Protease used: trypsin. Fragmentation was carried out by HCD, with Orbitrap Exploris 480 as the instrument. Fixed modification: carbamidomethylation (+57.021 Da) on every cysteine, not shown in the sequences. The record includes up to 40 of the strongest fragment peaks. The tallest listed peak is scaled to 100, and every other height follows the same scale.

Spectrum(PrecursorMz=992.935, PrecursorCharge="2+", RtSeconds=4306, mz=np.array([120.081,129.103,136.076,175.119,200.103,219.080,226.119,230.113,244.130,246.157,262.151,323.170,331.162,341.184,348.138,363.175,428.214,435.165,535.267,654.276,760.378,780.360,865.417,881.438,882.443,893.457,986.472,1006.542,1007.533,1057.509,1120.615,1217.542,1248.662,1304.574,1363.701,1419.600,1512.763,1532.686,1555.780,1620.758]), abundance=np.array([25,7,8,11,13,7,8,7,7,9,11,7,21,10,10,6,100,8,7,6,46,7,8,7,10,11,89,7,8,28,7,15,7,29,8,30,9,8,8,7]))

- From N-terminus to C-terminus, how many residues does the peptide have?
  A total of 17 residues.

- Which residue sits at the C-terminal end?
  R, arginine.

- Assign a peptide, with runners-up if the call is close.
  MSFSLDSCAPEPQCISR
P(correct): 0.99

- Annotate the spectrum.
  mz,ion
120.08,imm(F)
175.12,y1
219.08,b2
226.12,int. PQ
262.15,y2
348.14,b3-H2O
535.27,y4
760.38,y6
986.47,y8
1057.51,y9
1217.54,y10
1304.57,y11
1419.60,y12
1532.69,y13

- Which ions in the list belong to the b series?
  b2.

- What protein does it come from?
  Crh-like protein (UTR2, A0ABP0D1X2, Sporothrix eucalyptigena), residues 59 to 75.

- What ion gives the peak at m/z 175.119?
  For m/z 175.119, the assignment is y1: the last residue (R), charge 1+.